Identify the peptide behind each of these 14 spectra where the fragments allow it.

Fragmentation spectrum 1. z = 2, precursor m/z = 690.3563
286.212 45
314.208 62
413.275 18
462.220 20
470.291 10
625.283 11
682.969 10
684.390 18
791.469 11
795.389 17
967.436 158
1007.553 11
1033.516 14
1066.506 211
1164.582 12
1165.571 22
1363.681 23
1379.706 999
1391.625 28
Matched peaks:
* 1379.706 = parent
* 1066.506 = y10
* 967.436 = y9
* 314.208 = b2
* 286.212 = a2
* 1165.571 = y11
* 462.220 = y4
* 684.390 = b6
* 413.275 = b3
* 795.389 = y7
* 1033.516 = b9
* 625.283 = y5
* 470.291 = b4
Best match: K(+86.04)VVGDVAYDEAK - 0.90
Elemental formula: C61H98N14O22; Error: +0.0 ppm; Matched intensity: 94%; Residues the ladder does not order: E10-K12

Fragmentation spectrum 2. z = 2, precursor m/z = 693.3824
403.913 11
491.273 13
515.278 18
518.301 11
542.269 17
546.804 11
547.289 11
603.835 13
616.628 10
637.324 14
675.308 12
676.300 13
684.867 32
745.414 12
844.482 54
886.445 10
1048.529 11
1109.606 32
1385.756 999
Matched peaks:
* 844.482 = y6
* 684.867 = parent-NH3(2+)
* 1109.606 = y8
* 542.269 = b4
* 491.273 = y7(2+)
* 745.414 = y5
Best match: IYQHVINK(+86.04)ER - 0.35

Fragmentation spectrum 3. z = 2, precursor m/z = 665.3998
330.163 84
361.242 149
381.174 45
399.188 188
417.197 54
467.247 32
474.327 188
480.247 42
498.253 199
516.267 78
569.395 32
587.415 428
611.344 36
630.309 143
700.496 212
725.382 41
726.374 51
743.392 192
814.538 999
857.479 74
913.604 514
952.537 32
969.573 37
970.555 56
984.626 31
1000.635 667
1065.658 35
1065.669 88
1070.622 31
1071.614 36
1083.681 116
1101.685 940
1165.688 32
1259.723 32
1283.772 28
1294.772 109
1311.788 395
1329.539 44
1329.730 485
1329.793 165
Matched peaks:
* 814.538 = y6
* 1101.685 = y9
* 1000.635 = y8
* 913.604 = y7
* 587.415 = y4
* 700.496 = y5
* 498.253 = b5-H2O
* 743.392 = b7
* 474.327 = y3
* 399.188 = b4-H2O
* 1329.793 = parent
* 361.242 = y2
* 630.309 = b6
* 1083.681 = y9-H2O
* 330.163 = b3
* 516.267 = b5
* 417.197 = b4
* 726.374 = b7-NH3
* 725.382 = b7-H2O
* 1165.688 = b10-H2O
* 952.537 = b9-NH3
Best match: DLTSVNILLK(+86.04)K - 0.90
Elemental formula: C60H108N14O19; Error: -4.9 ppm; Matched intensity: 77%; Residues the ladder does not order: D1-L2, K10-K11

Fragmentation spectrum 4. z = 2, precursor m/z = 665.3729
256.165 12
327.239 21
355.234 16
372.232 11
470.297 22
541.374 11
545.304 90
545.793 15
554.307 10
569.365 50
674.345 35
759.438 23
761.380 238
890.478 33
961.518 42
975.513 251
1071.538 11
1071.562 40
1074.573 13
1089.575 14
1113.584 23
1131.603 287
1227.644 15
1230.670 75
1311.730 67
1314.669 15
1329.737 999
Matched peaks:
* 1329.737 = parent
* 1131.603 = y10
* 975.513 = y8
* 761.380 = y7
* 545.304 = y5
* 1230.670 = y11
* 569.365 = b5
* 674.345 = y6
* 1113.584 = y10-H2O
* 470.297 = int(VGVK(+86.04))
* 327.239 = a4
* 355.234 = b4
* 1074.573 = y9
* 256.165 = b3
* 541.374 = a5
Best match: VVGVK(+86.04)SEGEIAR - 0.90
Elemental formula: C57H100N16O20; Error: +1.0 ppm; Matched intensity: 88%; Residues the ladder does not order: G8-R12

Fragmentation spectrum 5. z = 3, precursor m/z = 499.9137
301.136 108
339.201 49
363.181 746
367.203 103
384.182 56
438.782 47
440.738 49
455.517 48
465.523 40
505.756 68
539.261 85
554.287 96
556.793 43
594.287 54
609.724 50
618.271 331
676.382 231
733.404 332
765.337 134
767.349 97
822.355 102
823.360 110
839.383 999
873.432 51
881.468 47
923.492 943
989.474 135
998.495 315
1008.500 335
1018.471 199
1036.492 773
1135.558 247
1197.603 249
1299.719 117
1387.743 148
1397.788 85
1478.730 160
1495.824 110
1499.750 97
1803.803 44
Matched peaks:
* 1036.492 = b8
* 363.181 = y3
* 1008.500 = a8
* 733.404 = y6
* 618.271 = b5
* 1197.603 = y10
* 1135.558 = b9
* 676.382 = y5
* 1018.471 = b8-H2O
* 765.337 = b6
* 367.203 = y6(2+)
* 822.355 = b7
* 440.738 = y7(2+)
Best match: YHPGYFGK(+86.04)VGMR - 0.90
Elemental formula: C70H100N18O17S; Error: -2.8 ppm; Matched intensity: 48%; Residues the ladder does not order: Y1-H2, P3-Y5, G10-R12

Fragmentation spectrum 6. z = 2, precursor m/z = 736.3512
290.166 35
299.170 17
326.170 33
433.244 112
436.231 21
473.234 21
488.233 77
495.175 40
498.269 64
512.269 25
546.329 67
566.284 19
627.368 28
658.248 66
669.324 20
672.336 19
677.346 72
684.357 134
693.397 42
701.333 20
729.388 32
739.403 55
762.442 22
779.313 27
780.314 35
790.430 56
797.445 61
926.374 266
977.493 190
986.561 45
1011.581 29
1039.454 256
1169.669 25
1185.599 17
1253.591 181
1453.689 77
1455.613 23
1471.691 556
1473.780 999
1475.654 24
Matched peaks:
* 1471.691 = parent
* 926.374 = y8
* 1039.454 = y9
* 1253.591 = y10
* 433.244 = b3
* 546.329 = b4
* 693.397 = b5
* 779.313 = y7
Best match: AFK(+86.04)LFDDDETGK - 0.40

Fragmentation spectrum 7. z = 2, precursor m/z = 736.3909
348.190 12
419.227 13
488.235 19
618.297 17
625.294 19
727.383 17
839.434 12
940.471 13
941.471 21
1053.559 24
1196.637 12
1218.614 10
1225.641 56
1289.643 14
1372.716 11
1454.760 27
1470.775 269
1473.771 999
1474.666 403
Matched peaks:
* 1225.641 = y10
* 1053.559 = y8
* 488.235 = y4
* 625.294 = y5
* 727.383 = parent-H2O(2+)
* 940.471 = y7
* 419.227 = b4
* 1196.637 = b10
* 348.190 = b3
* 839.434 = y6
* 1372.716 = y11
Best match: VFTAITK(+86.04)HPDEK - 0.40

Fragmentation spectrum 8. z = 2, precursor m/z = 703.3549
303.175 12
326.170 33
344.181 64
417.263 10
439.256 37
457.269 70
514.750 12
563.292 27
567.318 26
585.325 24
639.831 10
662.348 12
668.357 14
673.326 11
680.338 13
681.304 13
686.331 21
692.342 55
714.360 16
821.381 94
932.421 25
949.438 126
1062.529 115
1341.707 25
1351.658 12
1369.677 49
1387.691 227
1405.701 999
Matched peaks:
* 1405.701 = parent
* 949.438 = y7
* 1062.529 = y8
* 821.381 = y6
* 457.269 = b3
* 344.181 = b2
* 692.342 = y5
* 439.256 = b3-H2O
* 326.170 = b2-H2O
* 563.292 = y4
* 567.318 = b4-H2O
* 932.421 = y7-NH3
* 585.325 = b4
* 714.360 = b5
* 303.175 = y2
Best match: EK(+86.04)LQEEM(+15.99)LQR - 0.90
Elemental formula: C58H100N16O22S; Error: +2.4 ppm; Matched intensity: 80%; Residues the ladder does not order: E1-K2, M7-L8, Q9-R10

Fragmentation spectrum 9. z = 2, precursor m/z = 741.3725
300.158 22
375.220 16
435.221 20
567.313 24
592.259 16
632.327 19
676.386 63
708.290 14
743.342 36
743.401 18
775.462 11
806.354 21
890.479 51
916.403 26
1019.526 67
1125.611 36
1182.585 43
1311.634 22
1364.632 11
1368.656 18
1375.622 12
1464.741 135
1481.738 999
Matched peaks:
* 1481.738 = parent
* 1019.526 = y8
* 676.386 = y5
* 890.479 = y7
* 1182.585 = y9
* 300.158 = b3
* 1311.634 = y10
* 806.354 = b7
* 1368.656 = y11
* 592.259 = b5
* 375.220 = y3
* 775.462 = y6
Best match: LGEYEDVSK(+86.04)VEK - 0.90
Elemental formula: C65H104N14O25; Error: +0.5 ppm; Matched intensity: 79%; Residues the ladder does not order: S8-K9, V10-K12

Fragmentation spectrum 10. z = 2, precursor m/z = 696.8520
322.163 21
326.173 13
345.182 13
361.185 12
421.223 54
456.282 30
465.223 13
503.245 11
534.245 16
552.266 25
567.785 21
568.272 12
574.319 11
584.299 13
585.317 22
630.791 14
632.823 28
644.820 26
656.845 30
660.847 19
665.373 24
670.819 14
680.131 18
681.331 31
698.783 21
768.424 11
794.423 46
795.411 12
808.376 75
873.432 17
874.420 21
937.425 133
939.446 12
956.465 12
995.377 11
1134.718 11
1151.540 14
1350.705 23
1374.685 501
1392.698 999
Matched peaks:
* 1392.698 = parent
* 937.425 = y7
* 808.376 = y6
* 421.223 = y3
* 456.282 = b3
* 632.823 = y9(2+)
* 552.266 = y4
* 585.317 = b4
* 1151.540 = y8
Best match: QLK(+86.04)EQQMVM(+15.99)R - 0.80; else QLK(+86.04)EQQM(+15.99)VMR - 0.05
The site of the modification is ambiguous.

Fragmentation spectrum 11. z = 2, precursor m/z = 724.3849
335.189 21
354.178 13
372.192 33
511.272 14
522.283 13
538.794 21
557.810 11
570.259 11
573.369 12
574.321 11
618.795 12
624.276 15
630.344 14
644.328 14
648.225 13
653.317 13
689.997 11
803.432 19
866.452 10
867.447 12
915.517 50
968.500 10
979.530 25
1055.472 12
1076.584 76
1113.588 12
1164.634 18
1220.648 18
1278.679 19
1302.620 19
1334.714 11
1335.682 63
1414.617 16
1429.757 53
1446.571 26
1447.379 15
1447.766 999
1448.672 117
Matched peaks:
* 1447.766 = parent
* 1076.584 = y8
* 372.192 = b5
* 979.530 = y7
* 335.189 = y3
* 538.794 = y8(2+)
* 1220.648 = y10
* 354.178 = b5-H2O
* 1113.588 = b10
* 866.452 = y6
Best match: IGGGSPIK(+86.04)MWTSK - 0.40

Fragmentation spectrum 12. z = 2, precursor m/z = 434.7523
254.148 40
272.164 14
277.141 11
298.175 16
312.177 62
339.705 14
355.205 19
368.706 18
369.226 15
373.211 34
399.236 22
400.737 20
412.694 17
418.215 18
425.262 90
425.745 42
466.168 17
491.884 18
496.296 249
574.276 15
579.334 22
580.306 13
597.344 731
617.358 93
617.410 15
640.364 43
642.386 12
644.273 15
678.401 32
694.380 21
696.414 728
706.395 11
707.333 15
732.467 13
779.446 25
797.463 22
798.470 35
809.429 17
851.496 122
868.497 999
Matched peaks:
* 868.497 = parent
* 597.344 = y5
* 696.414 = y6
* 496.296 = y4
* 425.262 = y3
* 312.177 = y2
* 425.745 = parent-H2O(2+)
* 254.148 = b3-H2O
* 373.211 = b4
* 678.401 = y6-H2O
* 779.446 = y7-H2O
* 797.463 = y7
* 579.334 = y5-H2O
* 399.236 = y7(2+)
* 694.380 = b7
* 339.705 = y6-H2O(2+)
* 272.164 = b3
Best match: ATVTALHR - 0.99
Elemental formula: C37H65N13O11; Error: -3.0 ppm; Matched intensity: 84%; Residues the ladder does not order: none

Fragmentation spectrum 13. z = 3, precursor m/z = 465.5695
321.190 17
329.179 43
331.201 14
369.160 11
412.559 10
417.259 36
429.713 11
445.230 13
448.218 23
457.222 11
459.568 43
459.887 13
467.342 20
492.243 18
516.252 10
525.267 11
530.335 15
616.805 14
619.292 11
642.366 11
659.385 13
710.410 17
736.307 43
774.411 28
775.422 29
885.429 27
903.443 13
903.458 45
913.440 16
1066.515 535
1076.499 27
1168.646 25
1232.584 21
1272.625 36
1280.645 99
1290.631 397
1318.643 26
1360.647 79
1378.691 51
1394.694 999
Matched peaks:
* 1394.694 = parent
* 1066.515 = y8
* 1280.645 = y9
* 903.458 = y7
* 329.179 = b2
* 459.568 = parent-H2O(3+)
* 736.307 = b5
* 417.259 = y3
* 774.411 = y6
* 885.429 = y7-H2O
* 492.243 = b3
* 321.190 = y5-H2O(2+)
* 530.335 = y4
* 659.385 = y5
* 459.887 = parent-NH3(3+)
* 642.366 = y5-NH3
Best match: NK(+86.04)YEDEINKR - 0.90
Elemental formula: C59H95N17O22; Error: +2.1 ppm; Matched intensity: 69%; Residues the ladder does not order: N8-R10

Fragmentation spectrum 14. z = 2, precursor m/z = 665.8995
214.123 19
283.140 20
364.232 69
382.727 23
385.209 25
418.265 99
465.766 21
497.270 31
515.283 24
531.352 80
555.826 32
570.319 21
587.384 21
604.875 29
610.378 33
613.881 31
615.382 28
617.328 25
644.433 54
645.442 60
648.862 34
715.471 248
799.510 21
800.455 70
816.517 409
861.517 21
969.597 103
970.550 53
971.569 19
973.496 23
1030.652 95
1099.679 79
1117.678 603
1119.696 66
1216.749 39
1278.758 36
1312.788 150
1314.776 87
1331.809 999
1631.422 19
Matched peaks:
* 1117.678 = y10
* 816.517 = y8
* 715.471 = y7
* 418.265 = y4
* 1030.652 = y9
* 531.352 = y5
* 1099.679 = y10-H2O
* 800.455 = b7
* 644.433 = y6
* 970.550 = b9
* 1216.749 = y11
* 497.270 = b4-H2O
* 515.283 = b4
* 283.140 = b3-H2O
* 214.123 = b2
Best match: NVSK(+86.04)TALLGLTK - 0.90
Elemental formula: C59H107N15O19; Error: -1.7 ppm; Matched intensity: 49%; Residues the ladder does not order: L10-K12

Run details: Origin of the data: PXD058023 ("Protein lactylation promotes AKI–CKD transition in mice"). Sample origin: Mus musculus. Enzyme used for proteolysis: trypsin. Recorded on timsTOF Pro. Fragment m/z values are singly charged equivalents where a charge could be assigned, and as recorded otherwise.